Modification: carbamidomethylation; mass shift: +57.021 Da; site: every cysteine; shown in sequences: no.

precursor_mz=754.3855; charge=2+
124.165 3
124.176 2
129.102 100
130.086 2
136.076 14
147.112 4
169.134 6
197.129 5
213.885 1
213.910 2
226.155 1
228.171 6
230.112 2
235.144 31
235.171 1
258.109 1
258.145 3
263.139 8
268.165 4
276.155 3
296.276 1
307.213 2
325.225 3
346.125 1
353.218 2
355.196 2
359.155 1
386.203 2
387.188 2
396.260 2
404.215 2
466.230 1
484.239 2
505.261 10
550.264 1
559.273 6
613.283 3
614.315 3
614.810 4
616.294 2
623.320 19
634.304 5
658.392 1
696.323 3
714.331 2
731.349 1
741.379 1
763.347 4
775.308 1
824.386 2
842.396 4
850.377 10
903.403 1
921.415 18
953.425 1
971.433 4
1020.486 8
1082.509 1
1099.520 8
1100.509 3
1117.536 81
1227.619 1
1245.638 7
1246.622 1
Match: YVKPVASEETQEK
Posterior probability: 0.99
Runners-up: none
Modified residues: none; Mass error: -0.1 ppm; Explained intensity: 91%; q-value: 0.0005; Taxon: Mus musculus; Termini: one end was not made by the enzyme; Stretches of unproven order: Y1-V2
Ion assignments:
y(1)-H2O	129.10
y(1)-NH3	130.09
imm Y	136.08
y(1)	147.11
internal PV-CO	169.13
internal PV	197.13
internal KP	226.16
internal VK	228.17
internal TQ	230.11
a(2)	235.14
internal QE	258.11
y(2)-H2O	258.15
b(2)	263.14
internal PVA	268.17
y(2)	276.16
internal VKP	325.23
internal SEE	346.13
internal PVAS	355.20
internal ETQ	359.16
y(3)-H2O	386.20
y(3)-NH3	387.19
internal KPVA	396.26
y(3)	404.22
internal PVASE	484.24
y(4)	505.26
y(10)-H2O^2+	550.26
y(10)^2+	559.27
internal PVASEE	613.28
y(11)-H2O^2+	614.32
y(11)-NH3^2+	614.81
y(5)-H2O	616.29
y(11)^2+	623.32
y(5)	634.30
b(6)	658.39
y(6)	763.35
y(7)	850.38
y(8)-H2O	903.40
y(8)	921.42
y(9)	1020.49
y(10)-H2O	1099.52
y(10)-NH3	1100.51
y(10)	1117.54
y(11)-H2O	1227.62
y(11)	1245.64

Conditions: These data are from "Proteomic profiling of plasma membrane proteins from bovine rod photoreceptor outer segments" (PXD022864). Species in the dataset: Bos taurus and Mus musculus. Recorded for this sample: material: retina serial section; section number: 2. Cleaved with trypsin. The measurements used Q Exactive HF as the mass spectrometer and HCD for fragmentation.